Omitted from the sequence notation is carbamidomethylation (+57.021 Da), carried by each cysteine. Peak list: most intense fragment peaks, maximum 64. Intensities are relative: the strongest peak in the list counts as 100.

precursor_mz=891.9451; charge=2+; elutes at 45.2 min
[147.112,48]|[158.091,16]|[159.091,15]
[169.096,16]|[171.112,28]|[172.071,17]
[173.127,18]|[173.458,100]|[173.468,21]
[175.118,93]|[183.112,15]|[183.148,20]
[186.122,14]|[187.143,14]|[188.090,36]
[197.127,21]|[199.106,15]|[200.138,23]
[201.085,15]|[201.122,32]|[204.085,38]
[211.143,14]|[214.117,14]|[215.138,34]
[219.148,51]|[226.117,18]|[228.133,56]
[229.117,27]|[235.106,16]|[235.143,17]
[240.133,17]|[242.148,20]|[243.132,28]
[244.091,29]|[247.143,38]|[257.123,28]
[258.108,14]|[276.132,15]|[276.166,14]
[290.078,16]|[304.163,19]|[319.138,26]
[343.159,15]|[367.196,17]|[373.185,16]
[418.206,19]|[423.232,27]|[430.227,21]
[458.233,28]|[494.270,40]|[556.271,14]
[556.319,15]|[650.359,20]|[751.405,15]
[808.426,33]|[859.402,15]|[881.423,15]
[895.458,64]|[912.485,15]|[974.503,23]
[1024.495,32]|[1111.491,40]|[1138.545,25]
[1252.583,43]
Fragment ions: y1 (175.12), y9 (895.46), int(GVA) (228.13), a2 (219.15), y12 (1252.58), y4 (494.27), b2 (247.14), y8 (808.43), y10 (1024.50), y3 (423.23), int(FGN) (319.14), y11 (1138.55), y6 (650.36), b3 (304.16), b4 (418.21), y1-NH3 (158.09), y7 (751.41), y2 (276.17)
Peptide call: VFGNLNNESGTGVAFTR
Probability: 0.99
Also possible: none in contention
Modifications: none
Bond coverage: 14 of 16
Precursor neutral mass: 1781.876 Da
Stretches of unproven order: V1-F2, G12-V13

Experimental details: Sample details: organism: mouse gut microbiome with Escherichia coli spike-in; material: feces peptides spiked with E. coli peptides; treatment: 13C-labeled E. coli peptide spike-in; dose: 50 atom% 13C. Digested with trypsin. The mass spectrometer used was Orbitrap Fusion, with HCD as the fragmentation method.